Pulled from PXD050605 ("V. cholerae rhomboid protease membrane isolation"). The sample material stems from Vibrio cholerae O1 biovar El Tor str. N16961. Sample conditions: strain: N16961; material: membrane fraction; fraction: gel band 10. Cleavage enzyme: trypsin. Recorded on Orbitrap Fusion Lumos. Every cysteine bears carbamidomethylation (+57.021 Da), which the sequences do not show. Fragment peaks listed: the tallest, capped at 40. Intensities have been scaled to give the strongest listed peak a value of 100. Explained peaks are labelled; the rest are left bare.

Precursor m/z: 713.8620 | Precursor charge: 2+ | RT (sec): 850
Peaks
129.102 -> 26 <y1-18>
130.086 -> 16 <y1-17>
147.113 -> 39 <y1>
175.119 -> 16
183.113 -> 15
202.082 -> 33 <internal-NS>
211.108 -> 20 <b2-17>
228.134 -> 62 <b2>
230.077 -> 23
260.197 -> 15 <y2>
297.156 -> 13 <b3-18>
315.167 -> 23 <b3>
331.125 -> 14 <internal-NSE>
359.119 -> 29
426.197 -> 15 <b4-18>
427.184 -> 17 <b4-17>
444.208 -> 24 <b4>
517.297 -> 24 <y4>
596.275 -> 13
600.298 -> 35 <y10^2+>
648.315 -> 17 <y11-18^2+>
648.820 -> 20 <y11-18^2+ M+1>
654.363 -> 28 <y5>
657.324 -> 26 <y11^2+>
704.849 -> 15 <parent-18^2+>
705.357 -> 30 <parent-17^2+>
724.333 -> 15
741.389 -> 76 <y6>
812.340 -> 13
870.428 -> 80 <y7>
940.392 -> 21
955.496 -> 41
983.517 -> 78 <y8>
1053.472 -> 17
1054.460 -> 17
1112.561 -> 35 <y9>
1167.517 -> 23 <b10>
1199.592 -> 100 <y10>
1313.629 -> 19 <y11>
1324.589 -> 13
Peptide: INSELESHEQIK
Assignment confidence: high, 99%
Bonds covered: 10 of 11
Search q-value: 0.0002
Order taken from the database: E9-Q10